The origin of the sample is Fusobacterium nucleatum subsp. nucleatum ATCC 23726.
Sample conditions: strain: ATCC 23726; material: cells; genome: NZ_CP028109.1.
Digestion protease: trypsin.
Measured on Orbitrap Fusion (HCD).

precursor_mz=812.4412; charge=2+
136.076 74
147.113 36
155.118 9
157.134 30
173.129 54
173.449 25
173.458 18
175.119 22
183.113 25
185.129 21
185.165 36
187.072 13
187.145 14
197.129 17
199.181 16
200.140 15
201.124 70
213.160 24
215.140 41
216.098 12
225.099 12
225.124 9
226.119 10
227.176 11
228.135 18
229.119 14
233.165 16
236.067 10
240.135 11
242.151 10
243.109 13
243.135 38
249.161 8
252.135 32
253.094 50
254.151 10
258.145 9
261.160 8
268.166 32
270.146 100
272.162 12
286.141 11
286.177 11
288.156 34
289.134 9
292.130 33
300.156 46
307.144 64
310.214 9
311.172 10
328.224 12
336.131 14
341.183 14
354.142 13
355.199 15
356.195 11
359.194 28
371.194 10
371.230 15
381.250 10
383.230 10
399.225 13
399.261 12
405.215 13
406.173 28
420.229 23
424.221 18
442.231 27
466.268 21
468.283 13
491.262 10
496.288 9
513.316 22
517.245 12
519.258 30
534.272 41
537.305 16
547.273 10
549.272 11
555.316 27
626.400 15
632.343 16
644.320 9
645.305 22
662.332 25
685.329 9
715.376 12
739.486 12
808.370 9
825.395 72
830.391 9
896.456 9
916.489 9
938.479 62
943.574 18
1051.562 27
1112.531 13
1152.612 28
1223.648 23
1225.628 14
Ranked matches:
1) ISSLATIIYQNIC[Carbamidomethyl]K (0.99)
PTMs: carbamidomethylation on C13
Elemental formula: C72H122N18O22S
Monoisotopic mass: 1622.8702 Da
Precursor error: -1.4 ppm
Bond coverage: 12 of 13
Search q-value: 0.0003
Peak labels: 136.08 -> imm. Y; 147.11 -> y1; 173.13 -> a2; 183.11 -> b2-H2O; 201.12 -> b2; 254.15 -> int SLA-H2O; 268.17 -> int LAT-H2O; 270.15 -> b3-H2O; 272.16 -> int SLA; 286.18 -> int LAT; 288.16 -> b3; 289.13 -> y2-H2O; 307.14 -> y2; 310.21 -> int TII-H2O; 328.22 -> int TII; 356.20 -> int QNI; 359.19 -> int SSLA; 383.23 -> b4-H2O; 399.26 -> int LATI; 405.22 -> int IYQ; 406.17 -> int YQN; 420.23 -> y3; 517.25 -> y4-NH3; 519.26 -> int IYQN; 534.27 -> y4; 555.32 -> b6-H2O; 645.31 -> y5-NH3; 662.33 -> y5; 808.37 -> y6-NH3; 825.40 -> y6; 938.48 -> y7; 1051.56 -> y8; 1152.61 -> y9; 1223.65 -> y10